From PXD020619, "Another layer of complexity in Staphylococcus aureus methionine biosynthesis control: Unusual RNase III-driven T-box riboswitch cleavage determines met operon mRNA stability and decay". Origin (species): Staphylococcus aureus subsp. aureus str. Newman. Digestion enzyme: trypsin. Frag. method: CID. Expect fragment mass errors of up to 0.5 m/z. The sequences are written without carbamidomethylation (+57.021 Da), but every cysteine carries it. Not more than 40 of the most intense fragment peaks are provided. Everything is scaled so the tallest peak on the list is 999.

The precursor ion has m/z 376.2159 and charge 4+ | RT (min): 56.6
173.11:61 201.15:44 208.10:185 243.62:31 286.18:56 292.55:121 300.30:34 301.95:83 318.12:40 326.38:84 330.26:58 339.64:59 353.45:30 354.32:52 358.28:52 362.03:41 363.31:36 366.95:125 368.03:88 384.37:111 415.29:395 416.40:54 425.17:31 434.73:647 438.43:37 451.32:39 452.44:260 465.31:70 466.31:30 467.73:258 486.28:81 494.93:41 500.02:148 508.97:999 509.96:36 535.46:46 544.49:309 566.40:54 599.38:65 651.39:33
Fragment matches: 318.12 y2 +YK(+8.01) | 415.29 y3 +P | 208.10 y3++ | 486.28 y4 +A | 599.38 y5 +L | 384.37 y7++ +PA | 651.39 y11++ | 434.73 y11+++ | 467.73 y12+++ +V | 201.15 b2 +TV | 451.32 b4 +LH | 452.44 b8++ | 301.95 b8+++ | 508.97 b9++ +L | 544.49 b10++ +A | 500.02 b9-H2O++ | 173.11 a2 | 286.18 a3 | 416.40 y3 iso1
Proposed peptide: TVLHFHPALAPYK(+8.01)
Certainty: secure
PTMs: a heavy SILAC label on K13; Formula: C67[13C]6H108N16[15N]2O16; Cleavages seen: 8 of 12; From protein: Glycine--tRNA ligase (glyQS, A6QHA8); Organism: Staphylococcus aureus; Measured neutral mass: 1500.834 Da; Residues the ladder does not order: L3-H4, F5-H6, P7-A8, Y12-K13